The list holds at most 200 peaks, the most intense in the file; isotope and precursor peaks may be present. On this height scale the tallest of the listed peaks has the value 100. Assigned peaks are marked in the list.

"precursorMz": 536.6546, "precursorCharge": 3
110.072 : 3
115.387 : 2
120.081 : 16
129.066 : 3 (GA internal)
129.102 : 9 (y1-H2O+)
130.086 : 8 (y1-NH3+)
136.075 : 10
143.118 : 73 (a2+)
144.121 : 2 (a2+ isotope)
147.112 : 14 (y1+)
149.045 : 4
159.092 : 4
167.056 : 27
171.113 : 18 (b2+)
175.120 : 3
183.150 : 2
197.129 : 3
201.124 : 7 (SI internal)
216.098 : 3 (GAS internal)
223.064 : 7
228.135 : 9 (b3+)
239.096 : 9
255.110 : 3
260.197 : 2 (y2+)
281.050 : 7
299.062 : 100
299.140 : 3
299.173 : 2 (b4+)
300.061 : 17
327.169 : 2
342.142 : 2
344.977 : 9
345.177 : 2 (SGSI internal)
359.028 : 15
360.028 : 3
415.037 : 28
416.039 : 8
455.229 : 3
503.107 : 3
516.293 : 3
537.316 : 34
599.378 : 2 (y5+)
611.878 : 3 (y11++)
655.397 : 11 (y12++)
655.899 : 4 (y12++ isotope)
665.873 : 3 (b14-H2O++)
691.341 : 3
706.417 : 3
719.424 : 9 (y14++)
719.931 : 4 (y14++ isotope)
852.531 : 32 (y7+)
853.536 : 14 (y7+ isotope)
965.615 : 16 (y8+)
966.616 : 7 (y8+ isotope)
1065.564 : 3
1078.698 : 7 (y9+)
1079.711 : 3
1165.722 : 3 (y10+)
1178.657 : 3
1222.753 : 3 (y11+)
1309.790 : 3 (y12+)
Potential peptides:
- GIGASGSIIPRPEILK: 99%
Elemental formula: C72H126N20O21; Calculated mass: 1606.9406 Da; Mass error: +0.8 ppm; Explained intensity: 44%; Bonds covered: 11 of 15; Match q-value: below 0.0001; Protein match: KOW domain-containing protein (LOC101268212, A0A3Q7HRD5); Residues: 108-123; Species: Solanum lycopersicum; Observed mass: 1606.942 Da

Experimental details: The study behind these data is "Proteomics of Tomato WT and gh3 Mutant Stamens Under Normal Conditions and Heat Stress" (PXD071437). Sample source (organism): Solanum lycopersicum. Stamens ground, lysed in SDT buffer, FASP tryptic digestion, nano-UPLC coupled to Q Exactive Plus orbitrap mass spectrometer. Recorded for this sample: strain: Micro-Tom; material: stamens from 10 mm floral buds. Proteolysis: trypsin.